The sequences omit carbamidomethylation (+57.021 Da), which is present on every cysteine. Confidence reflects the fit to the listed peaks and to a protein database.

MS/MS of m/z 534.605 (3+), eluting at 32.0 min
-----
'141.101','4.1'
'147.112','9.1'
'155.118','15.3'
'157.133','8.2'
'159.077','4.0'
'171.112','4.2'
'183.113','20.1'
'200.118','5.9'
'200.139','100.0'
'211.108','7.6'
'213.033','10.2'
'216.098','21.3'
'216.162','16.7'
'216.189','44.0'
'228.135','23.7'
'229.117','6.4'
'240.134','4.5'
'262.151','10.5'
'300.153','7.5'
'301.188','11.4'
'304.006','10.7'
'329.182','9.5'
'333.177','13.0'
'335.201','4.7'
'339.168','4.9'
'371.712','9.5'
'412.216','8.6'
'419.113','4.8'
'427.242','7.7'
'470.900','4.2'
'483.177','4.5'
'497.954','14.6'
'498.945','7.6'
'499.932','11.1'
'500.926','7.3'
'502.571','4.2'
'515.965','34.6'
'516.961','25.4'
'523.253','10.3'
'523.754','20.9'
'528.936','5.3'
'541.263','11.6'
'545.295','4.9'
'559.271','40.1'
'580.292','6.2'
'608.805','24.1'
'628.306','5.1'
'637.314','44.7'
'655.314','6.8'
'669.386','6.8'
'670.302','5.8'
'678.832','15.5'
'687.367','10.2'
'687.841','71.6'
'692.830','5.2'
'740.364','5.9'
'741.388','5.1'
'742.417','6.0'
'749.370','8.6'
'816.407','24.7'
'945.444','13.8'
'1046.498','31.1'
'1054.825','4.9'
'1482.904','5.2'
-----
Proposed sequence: NLTGGLTEEKPEGEK
ID confidence: confident
Elemental formula: C67H112N18O27 | Monoisotopic mass: 1600.7944 Da | Bonds covered: 11 of 14 | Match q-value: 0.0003 | Organism: Danio rerio | Stretches of unproven order: N1-L2, P11-E12, G13-E14
Identified fragments:
y_1	147.112
y_3	333.177
y_5	559.271
y_6	687.367
y_7	816.407
y_8	945.444
y_9	1046.498
y_9(2+)	523.754
y_10(2+)	580.292
y_11(2+)	608.805
y_12(2+)	637.314
y_13(2+)	687.841
b_2	228.135
b_3	329.182
y_5-H2O	541.263
y_12-H2O(2+)	628.306
y_13-H2O(2+)	678.832
b_2-NH3	211.108
b_13-NH3(2+)	655.314
a_2	200.139
a_3	301.188
internal TG	159.077
internal GL	171.112
internal TGG	216.098
internal KPEG	412.216

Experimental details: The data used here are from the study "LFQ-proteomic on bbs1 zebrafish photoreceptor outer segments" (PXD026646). The sample under study is from Danio rerio. Sample conditions: material: photoreceptor outer segments (retina); genotype: wild type sibling; time: adult, 5 months; extract: sucrose gradient enriched outer segments. Enzymatic digestion was performed using trypsin. Instrument: Q Exactive HF (fragmentation by HCD).